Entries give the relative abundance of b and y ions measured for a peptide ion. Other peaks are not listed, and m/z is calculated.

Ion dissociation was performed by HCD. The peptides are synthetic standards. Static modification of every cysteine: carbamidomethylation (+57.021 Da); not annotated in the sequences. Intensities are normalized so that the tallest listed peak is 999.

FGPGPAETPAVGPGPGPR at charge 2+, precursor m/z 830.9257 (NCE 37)
    Masse 175.12, Int. 29 = y1
    Masse 205.10, Int. 26 = b2
    Masse 272.17, Int. 19 = y2
    Masse 329.19, Int. 8 = y3
    Masse 359.17, Int. 41 = b4
    Masse 426.25, Int. 54 = y4
    Masse 452.75, Int. 17 = y10^2
    Masse 483.27, Int. 14 = y5
    Masse 503.28, Int. 14 = y11^2
    Masse 527.26, Int. 20 = b6
    Masse 580.32, Int. 96 = y6
    Masse 637.34, Int. 276 = y7
    Masse 651.84, Int. 21 = y14^2
    Masse 728.88, Int. 30 = y16^2
    Masse 736.41, Int. 99 = y8
    Masse 807.45, Int. 62 = y9
    Masse 904.50, Int. 999 = y10
    Masse 1005.55, Int. 330 = y11
    Masse 1134.59, Int. 180 = y12
    Masse 1205.63, Int. 91 = y13
    Masse 1302.68, Int. 163 = y14
    Masse 1359.70, Int. 139 = y15

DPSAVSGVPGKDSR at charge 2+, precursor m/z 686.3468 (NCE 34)
    Masse 175.12, Int. 77 = y1
    Masse 213.09, Int. 160 = b2
    Masse 262.15, Int. 803 = y2
    Masse 300.12, Int. 311 = b3
    Masse 371.16, Int. 434 = b4
    Masse 377.18, Int. 72 = y3
    Masse 451.74, Int. 49 = y9^2
    Masse 470.22, Int. 311 = b5
    Masse 501.27, Int. 48 = y10^2
    Masse 505.27, Int. 14 = y4
    Masse 536.79, Int. 44 = y11^2
    Masse 557.26, Int. 75 = b6
    Masse 562.29, Int. 41 = y5
    Masse 580.31, Int. 40 = y12^2
    Masse 614.28, Int. 107 = b7
    Masse 628.83, Int. 201 = y13^2
    Masse 659.35, Int. 999 = y6
    Masse 713.35, Int. 96 = b8
    Masse 758.42, Int. 72 = y7
    Masse 815.44, Int. 346 = y8
    Masse 902.47, Int. 847 = y9
    Masse 995.52, Int. 14 = b11
    Masse 1001.54, Int. 339 = y10
    Masse 1072.57, Int. 91 = y11
    Masse 1110.54, Int. 27 = b12
    Masse 1159.61, Int. 90 = y12

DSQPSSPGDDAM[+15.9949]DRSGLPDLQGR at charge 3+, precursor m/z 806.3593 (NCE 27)
    Masse 203.07, Int. 58 = b2
    Masse 331.12, Int. 104 = b3
    Masse 343.19, Int. 25 = y6^2
    Masse 428.18, Int. 31 = b4
    Masse 473.28, Int. 45 = y4
    Masse 685.36, Int. 24 = y6
    Masse 716.35, Int. 170 = y13^2
    Masse 773.87, Int. 90 = y14^2
    Masse 859.89, Int. 46 = y16^2
    Masse 908.42, Int. 556 = y17^2
    Masse 951.93, Int. 168 = y18^2
    Masse 995.45, Int. 117 = y19^2
    Masse 1043.98, Int. 999 = y20^2
    Masse 1098.60, Int. 26 = y10

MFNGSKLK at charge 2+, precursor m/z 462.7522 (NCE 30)
    Masse 147.11, Int. 148 = y1
    Masse 260.20, Int. 59 = y2
    Masse 279.12, Int. 221 = b2
    Masse 323.70, Int. 24 = y6^2
    Masse 388.29, Int. 34 = y3
    Masse 393.16, Int. 26 = b3
    Masse 397.23, Int. 140 = y7^2
    Masse 475.32, Int. 53 = y4
    Masse 532.35, Int. 315 = y5
    Masse 646.39, Int. 999 = y6
    Masse 778.39, Int. 32 = b7
    Masse 793.46, Int. 569 = y7

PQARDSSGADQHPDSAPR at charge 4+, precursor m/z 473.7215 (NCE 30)
    Masse 226.12, Int. 139 = b2
    Masse 284.65, Int. 63 = b5^2
    Masse 321.66, Int. 648 = y6^2
    Masse 328.16, Int. 36 = b6^2
    Masse 371.68, Int. 38 = b7^2
    Masse 390.19, Int. 95 = y7^2
    Masse 417.52, Int. 118 = b12^3
    Masse 430.24, Int. 359 = y4
    Masse 435.71, Int. 29 = b9^2
    Masse 454.22, Int. 216 = y8^2
    Masse 493.22, Int. 447 = b10^2
    Masse 511.74, Int. 70 = y9^2
    Masse 545.27, Int. 265 = y5
    Masse 547.25, Int. 85 = y10^2
    Masse 556.26, Int. 527 = y16^3
    Masse 557.25, Int. 266 = b11^2
    Masse 568.28, Int. 37 = b5
    Masse 573.26, Int. 41 = b17^3
    Masse 575.77, Int. 103 = y11^2
    Masse 598.94, Int. 758 = y17^3
    Masse 619.28, Int. 52 = y12^2
    Masse 625.78, Int. 134 = b12^2
    Masse 642.32, Int. 999 = y6
    Masse 655.32, Int. 36 = b6
    Masse 779.38, Int. 36 = y7
    Masse 799.37, Int. 34 = b8
    Masse 870.41, Int. 48 = b9
    Masse 985.43, Int. 129 = b10
    Masse 1113.49, Int. 166 = b11

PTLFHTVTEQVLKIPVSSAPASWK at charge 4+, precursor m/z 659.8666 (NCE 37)
    Masse 147.11, Int. 282 = y1
    Masse 199.11, Int. 189 = b2
    Masse 294.66, Int. 194 = y5^2
    Masse 298.66, Int. 102 = b5^2
    Masse 312.19, Int. 78 = b3
    Masse 330.18, Int. 29 = y6^2
    Masse 333.19, Int. 227 = y2
    Masse 349.19, Int. 175 = b6^2
    Masse 420.22, Int. 237 = y3
    Masse 449.25, Int. 64 = b8^2
    Masse 459.26, Int. 59 = b4
    Masse 491.26, Int. 132 = y4
    Masse 513.77, Int. 93 = b9^2
    Masse 515.27, Int. 102 = y10^2
    Masse 577.80, Int. 388 = b10^2
    Masse 588.31, Int. 999 = y5
    Masse 596.32, Int. 171 = b5
    Masse 627.33, Int. 76 = b11^2
    Masse 659.35, Int. 159 = y6
    Masse 746.38, Int. 156 = y7
    Masse 796.44, Int. 135 = b7
    Masse 804.46, Int. 38 = b14^2
    Masse 833.42, Int. 455 = y8
    Masse 897.48, Int. 51 = b8
    Masse 932.48, Int. 123 = y9
    Masse 1026.53, Int. 127 = b9
    Masse 1029.54, Int. 604 = y10
    Masse 1142.62, Int. 49 = y11
    Masse 1154.58, Int. 176 = b10
    Masse 1253.65, Int. 128 = b11
    Masse 1366.74, Int. 59 = b12